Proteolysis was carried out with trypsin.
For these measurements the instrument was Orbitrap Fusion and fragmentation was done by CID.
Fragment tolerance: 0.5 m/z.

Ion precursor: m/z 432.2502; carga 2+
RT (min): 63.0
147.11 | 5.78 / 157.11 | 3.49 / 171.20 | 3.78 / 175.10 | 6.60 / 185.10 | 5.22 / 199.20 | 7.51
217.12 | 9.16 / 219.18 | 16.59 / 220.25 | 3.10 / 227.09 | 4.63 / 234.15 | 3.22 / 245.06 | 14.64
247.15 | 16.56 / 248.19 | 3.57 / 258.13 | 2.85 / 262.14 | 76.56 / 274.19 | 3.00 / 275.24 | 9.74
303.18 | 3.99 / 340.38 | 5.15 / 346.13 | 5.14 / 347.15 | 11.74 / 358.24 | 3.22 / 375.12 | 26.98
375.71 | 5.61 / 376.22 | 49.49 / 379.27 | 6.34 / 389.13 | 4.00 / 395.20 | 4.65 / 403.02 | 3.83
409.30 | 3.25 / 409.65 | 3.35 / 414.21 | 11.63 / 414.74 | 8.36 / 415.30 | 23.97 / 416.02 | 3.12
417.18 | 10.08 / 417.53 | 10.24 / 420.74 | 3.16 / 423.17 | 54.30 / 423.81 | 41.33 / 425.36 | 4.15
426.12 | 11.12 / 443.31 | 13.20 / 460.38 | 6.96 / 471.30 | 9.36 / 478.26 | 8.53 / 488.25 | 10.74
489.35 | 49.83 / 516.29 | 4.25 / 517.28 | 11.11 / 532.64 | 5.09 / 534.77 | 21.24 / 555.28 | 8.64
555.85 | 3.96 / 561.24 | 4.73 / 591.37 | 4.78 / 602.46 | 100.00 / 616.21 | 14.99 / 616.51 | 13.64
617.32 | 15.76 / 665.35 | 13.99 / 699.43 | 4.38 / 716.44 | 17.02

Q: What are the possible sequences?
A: FNLLTQK [very high]

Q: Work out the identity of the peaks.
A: 147.11 -> y1 | 275.24 -> y2 | 376.22 -> y3 | 489.35 -> y4 | 602.46 -> y5 | 716.44 -> y6 | 262.14 -> b2 | 375.12 -> b3 | 488.25 -> b4 | 258.13 -> y2-17 | 245.06 -> b2-17 | 234.15 -> a2 | 347.15 -> a3 | 471.30 -> b4-17 or y4-18 | 423.17 -> prec-18^2

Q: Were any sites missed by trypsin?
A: None were missed.